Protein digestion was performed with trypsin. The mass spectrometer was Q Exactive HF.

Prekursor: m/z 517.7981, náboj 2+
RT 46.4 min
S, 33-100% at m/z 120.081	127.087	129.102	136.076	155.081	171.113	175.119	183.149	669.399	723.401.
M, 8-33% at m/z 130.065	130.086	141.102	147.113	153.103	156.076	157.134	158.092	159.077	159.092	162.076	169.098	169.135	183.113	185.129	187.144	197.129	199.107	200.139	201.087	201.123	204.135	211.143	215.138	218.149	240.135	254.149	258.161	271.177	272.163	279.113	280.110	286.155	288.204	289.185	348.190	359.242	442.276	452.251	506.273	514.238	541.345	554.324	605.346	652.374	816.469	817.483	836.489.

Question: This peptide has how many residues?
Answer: Length: 10 residues.

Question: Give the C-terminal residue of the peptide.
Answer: Lysine (K)

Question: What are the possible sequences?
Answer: TPLSALYAAK [99%]

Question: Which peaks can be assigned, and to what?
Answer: y(1)-H2O at 129.10 | y(1)-NH3 at 130.09 | immonium Y at 136.08 | y(1) at 147.11 | a(2) at 171.11 | b(2) at 199.11 | y(2)-H2O at 200.14 | y(2)-NH3 at 201.12 | y(2) at 218.15 | y(3)-H2O at 271.18 | y(3)-NH3 at 272.16 | y(3) at 289.19 | ALY internal at 348.19 | y(4) at 452.25 | y(7) at 723.40 | y(8) at 836.49